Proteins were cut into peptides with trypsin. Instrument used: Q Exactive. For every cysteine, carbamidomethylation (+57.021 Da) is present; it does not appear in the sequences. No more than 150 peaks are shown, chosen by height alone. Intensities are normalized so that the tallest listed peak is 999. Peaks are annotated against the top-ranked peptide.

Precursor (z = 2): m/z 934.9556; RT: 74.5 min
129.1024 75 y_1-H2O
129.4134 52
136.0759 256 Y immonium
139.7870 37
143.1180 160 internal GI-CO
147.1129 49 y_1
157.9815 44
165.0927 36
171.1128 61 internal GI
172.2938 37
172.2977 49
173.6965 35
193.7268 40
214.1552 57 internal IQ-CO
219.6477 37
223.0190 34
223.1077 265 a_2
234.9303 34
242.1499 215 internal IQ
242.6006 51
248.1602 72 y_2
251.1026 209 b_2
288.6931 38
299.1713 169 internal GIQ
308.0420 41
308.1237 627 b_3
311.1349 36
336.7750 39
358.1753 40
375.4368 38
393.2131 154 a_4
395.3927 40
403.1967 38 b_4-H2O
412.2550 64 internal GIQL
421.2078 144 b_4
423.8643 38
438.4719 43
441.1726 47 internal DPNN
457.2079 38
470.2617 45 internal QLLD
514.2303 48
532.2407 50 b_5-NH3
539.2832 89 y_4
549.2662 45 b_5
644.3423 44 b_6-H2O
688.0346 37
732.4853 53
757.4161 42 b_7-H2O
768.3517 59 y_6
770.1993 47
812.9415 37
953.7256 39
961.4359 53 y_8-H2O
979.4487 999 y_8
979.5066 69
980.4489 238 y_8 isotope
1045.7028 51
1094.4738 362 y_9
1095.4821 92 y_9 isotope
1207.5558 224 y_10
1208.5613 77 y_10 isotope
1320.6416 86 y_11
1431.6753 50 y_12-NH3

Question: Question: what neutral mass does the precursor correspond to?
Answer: That works out to 1867.897 Da: (m/z − 1.00728) × 2.

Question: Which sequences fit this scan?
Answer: SYGIQLLDPNNDYQTK (99%)

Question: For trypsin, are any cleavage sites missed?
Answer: The peptide contains none.

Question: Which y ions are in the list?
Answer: y1, y2, y4, y6, y8, y9, y10 and y11.

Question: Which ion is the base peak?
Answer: m/z 979.4487 = y_8; the last 8 residues (PNNDYQTK), charge 1+.